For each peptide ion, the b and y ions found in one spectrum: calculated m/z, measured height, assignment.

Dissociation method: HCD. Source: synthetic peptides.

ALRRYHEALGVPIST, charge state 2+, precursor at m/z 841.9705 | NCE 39
x:1266.707; relInt:5.0; label:b11+
x:1167.638; relInt:13.0; label:b10+
x:1110.617; relInt:2.0; label:b9+
x:1023.547; relInt:2.0; label:y10+
x:997.533; relInt:1.0; label:b8+
x:926.495; relInt:5.0; label:b7+
x:797.453; relInt:4.0; label:b6+
x:782.441; relInt:2.0; label:b14++
x:749.910; relInt:2.0; label:y13++
x:738.925; relInt:5.0; label:b13++
x:682.383; relInt:20.0; label:b12++
x:660.394; relInt:12.0; label:b5+
x:633.857; relInt:22.0; label:b11++
x:584.323; relInt:100.0; label:b10++
x:555.812; relInt:16.0; label:b9++
x:499.270; relInt:24.0; label:b8++
x:497.331; relInt:5.0; label:b4+
x:463.751; relInt:43.0; label:b7++
x:417.234; relInt:24.0; label:y4+
x:341.230; relInt:9.0; label:b3+
x:320.182; relInt:2.0; label:y3+
x:207.098; relInt:14.0; label:y2+
x:185.128; relInt:5.0; label:b2+
x:120.066; relInt:5.0; label:y1+

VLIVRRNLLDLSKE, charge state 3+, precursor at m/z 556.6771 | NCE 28
x:760.985; relInt:77.0; label:b13++
x:728.436; relInt:3.0; label:y12++
x:696.938; relInt:100.0; label:b12++
x:653.422; relInt:27.0; label:b11++
x:596.880; relInt:77.0; label:b10++
x:591.298; relInt:1.0; label:y5+
x:539.366; relInt:3.0; label:b9++
x:476.271; relInt:10.0; label:y4+
x:426.282; relInt:2.0; label:b7++
x:369.261; relInt:2.0; label:b6++
x:363.187; relInt:4.0; label:y3+
x:276.155; relInt:15.0; label:y2+
x:213.160; relInt:5.0; label:b2+
x:148.060; relInt:53.0; label:y1+

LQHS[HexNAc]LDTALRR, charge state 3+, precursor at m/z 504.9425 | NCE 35
x:844.500; relInt:7.0; label:y7+
x:731.416; relInt:7.0; label:y6+
x:700.368; relInt:5.0; label:y10++
x:636.339; relInt:62.0; label:y9++
x:616.389; relInt:64.0; label:y5+
x:567.809; relInt:29.0; label:y8++
x:379.209; relInt:16.0; label:b3+
x:308.698; relInt:16.0; label:y5++
x:242.150; relInt:27.0; label:b2+
x:175.119; relInt:100.0; label:y1+

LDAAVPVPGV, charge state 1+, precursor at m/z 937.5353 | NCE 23
x:820.456; relInt:1.0; label:b9+
x:666.382; relInt:53.0; label:b7+
x:638.387; relInt:5.0; label:y7+
x:567.314; relInt:17.0; label:b6+
x:470.261; relInt:36.0; label:b5+
x:468.282; relInt:100.0; label:y5+
x:371.193; relInt:7.0; label:b4+
x:272.160; relInt:56.0; label:y3+

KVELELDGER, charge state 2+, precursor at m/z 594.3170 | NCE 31
x:1059.532; relInt:49.0; label:y9+
x:1013.515; relInt:2.0; label:b9+
x:960.463; relInt:100.0; label:y8+
x:831.421; relInt:35.0; label:y7+
x:827.451; relInt:7.0; label:b7+
x:718.337; relInt:28.0; label:y6+
x:712.424; relInt:2.0; label:b6+
x:599.340; relInt:3.0; label:b5+
x:589.294; relInt:21.0; label:y5+
x:476.210; relInt:9.0; label:y4+
x:470.297; relInt:4.0; label:b4+
x:361.183; relInt:36.0; label:y3+
x:357.213; relInt:7.0; label:b3+
x:228.171; relInt:10.0; label:b2+
x:175.119; relInt:9.0; label:y1+

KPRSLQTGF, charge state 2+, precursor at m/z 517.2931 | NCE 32
x:905.484; relInt:100.0; label:y8+
x:868.500; relInt:35.0; label:b8+
x:811.478; relInt:20.0; label:b7+
x:808.431; relInt:10.0; label:y7+
x:710.431; relInt:93.0; label:b6+
x:582.372; relInt:19.0; label:b5+
x:469.288; relInt:3.0; label:b4+
x:453.246; relInt:3.0; label:y8++
x:452.214; relInt:3.0; label:y4+
x:434.754; relInt:52.0; label:b8++
x:406.243; relInt:44.0; label:b7++
x:382.256; relInt:6.0; label:b3+
x:355.719; relInt:28.0; label:b6++
x:324.155; relInt:28.0; label:y3+
x:226.155; relInt:2.0; label:b2+
x:223.108; relInt:53.0; label:y2+
x:166.086; relInt:66.0; label:y1+

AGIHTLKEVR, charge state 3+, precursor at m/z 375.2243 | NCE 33
x:882.516; relInt:16.0; label:y7+
x:745.457; relInt:99.0; label:y6+
x:644.409; relInt:52.0; label:y5+
x:531.325; relInt:41.0; label:y4+
x:526.814; relInt:21.0; label:y9++
x:441.761; relInt:47.0; label:y7++
x:403.230; relInt:43.0; label:y3+
x:379.209; relInt:7.0; label:b4+
x:373.232; relInt:11.0; label:y6++
x:274.187; relInt:70.0; label:y2+
x:175.119; relInt:100.0; label:y1+
x:129.066; relInt:6.0; label:b2+

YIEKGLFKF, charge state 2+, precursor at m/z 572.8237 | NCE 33
x:981.577; relInt:20.0; label:y8+
x:979.561; relInt:6.0; label:b8+
x:868.493; relInt:100.0; label:y7+
x:739.450; relInt:38.0; label:y6+
x:704.398; relInt:40.0; label:b6+
x:611.355; relInt:29.0; label:y5+
x:591.314; relInt:11.0; label:b5+
x:554.334; relInt:3.0; label:y4+
x:534.292; relInt:6.0; label:b4+
x:491.292; relInt:17.0; label:y8++
x:490.284; relInt:17.0; label:b8++
x:441.250; relInt:20.0; label:y3+
x:434.750; relInt:7.0; label:y7++
x:426.237; relInt:2.0; label:b7++
x:406.197; relInt:13.0; label:b3+
x:370.229; relInt:2.0; label:y6++
x:294.181; relInt:48.0; label:y2+
x:277.155; relInt:65.0; label:b2+
x:166.086; relInt:74.0; label:y1+

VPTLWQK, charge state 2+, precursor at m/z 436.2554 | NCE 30
x:772.435; relInt:33.0; label:y6+
x:675.382; relInt:43.0; label:y5+
x:574.335; relInt:20.0; label:y4+
x:461.251; relInt:19.0; label:y3+
x:386.721; relInt:100.0; label:y6++
x:298.176; relInt:1.0; label:b3+
x:275.171; relInt:8.0; label:y2+
x:197.128; relInt:6.0; label:b2+
x:147.113; relInt:6.0; label:y1+

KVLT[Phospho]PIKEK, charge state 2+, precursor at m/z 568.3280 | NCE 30
x:1007.554; relInt:44.9; label:y8+
x:908.485; relInt:49.0; label:y7+
x:860.500; relInt:26.5; label:b7+
x:795.401; relInt:28.6; label:y6+
x:732.406; relInt:16.3; label:b6+
x:614.387; relInt:100.0; label:y5+
x:504.280; relInt:24.5; label:y8++
x:454.746; relInt:14.3; label:y7++
x:404.250; relInt:18.4; label:y3+
x:341.255; relInt:24.5; label:b3+
x:276.155; relInt:32.7; label:y2+
x:147.113; relInt:73.5; label:y1+

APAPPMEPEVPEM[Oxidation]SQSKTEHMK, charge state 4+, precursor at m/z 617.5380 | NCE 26
x:1065.979; relInt:1.0; label:y18++
x:1019.487; relInt:11.0; label:b10+
x:920.418; relInt:31.0; label:b9+
x:887.411; relInt:17.0; label:y15++
x:860.429; relInt:1.0; label:y7+
x:838.885; relInt:3.0; label:y14++
x:774.363; relInt:12.0; label:y13++
x:743.339; relInt:2.0; label:y19+++
x:724.829; relInt:100.0; label:y12++
x:694.323; relInt:22.0; label:b7+
x:676.303; relInt:4.0; label:y11++
x:611.781; relInt:2.0; label:y10++
x:591.943; relInt:27.0; label:y15+++
x:565.280; relInt:9.0; label:b6+
x:516.578; relInt:4.0; label:y13+++
x:483.555; relInt:48.0; label:y12+++
x:434.240; relInt:4.0; label:b5+
x:337.187; relInt:1.0; label:b4+
x:240.134; relInt:1.0; label:b3+
x:169.097; relInt:2.0; label:b2+
x:147.113; relInt:2.0; label:y1+

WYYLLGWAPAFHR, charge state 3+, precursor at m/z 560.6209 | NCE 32
x:1167.642; relInt:1.0; label:y10+
x:1054.558; relInt:11.0; label:y9+
x:941.474; relInt:22.0; label:y8+
x:884.453; relInt:7.0; label:y7+
x:796.403; relInt:4.0; label:b6+
x:739.381; relInt:1.0; label:b5+
x:698.373; relInt:24.0; label:y6+
x:627.336; relInt:100.0; label:y5+
x:626.297; relInt:3.0; label:b4+
x:530.283; relInt:18.0; label:y4+
x:527.783; relInt:3.0; label:y9++
x:513.213; relInt:7.0; label:b3+
x:471.241; relInt:4.0; label:y8++
x:459.246; relInt:14.0; label:y3+
x:350.150; relInt:10.0; label:b2+
x:349.690; relInt:6.0; label:y6++
x:314.172; relInt:41.0; label:y5++
x:312.178; relInt:4.0; label:y2+
x:265.645; relInt:1.0; label:y4++
x:230.127; relInt:2.0; label:y3++
x:175.119; relInt:8.0; label:y1+

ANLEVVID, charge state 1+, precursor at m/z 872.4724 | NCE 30
x:626.351; relInt:29.0; label:b6+
x:527.282; relInt:100.0; label:b5+
x:428.214; relInt:91.0; label:b4+
x:346.197; relInt:4.0; label:y3+
x:299.171; relInt:57.0; label:b3+
x:247.129; relInt:15.0; label:y2+
x:186.087; relInt:44.0; label:b2+

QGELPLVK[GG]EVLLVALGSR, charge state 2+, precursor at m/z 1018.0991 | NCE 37
x:1721.068; relInt:5.0; label:y15+
x:1607.984; relInt:96.0; label:y14+
x:1510.932; relInt:20.0; label:y13+
x:1397.848; relInt:50.0; label:y12+
x:1298.779; relInt:100.0; label:y11+
x:1056.641; relInt:81.0; label:y10+
x:927.599; relInt:61.0; label:y9+
x:828.530; relInt:45.0; label:y8+
x:804.496; relInt:7.0; label:y14++
x:715.446; relInt:39.0; label:y7+
x:638.351; relInt:6.0; label:b6+
x:602.362; relInt:31.0; label:y6+
x:525.267; relInt:6.0; label:b5+
x:503.294; relInt:46.0; label:y5+
x:432.257; relInt:15.0; label:y4+
x:428.214; relInt:6.0; label:b4+
x:319.172; relInt:16.0; label:y3+
x:315.130; relInt:80.0; label:b3+
x:186.087; relInt:25.0; label:b2+
x:175.119; relInt:35.0; label:y1+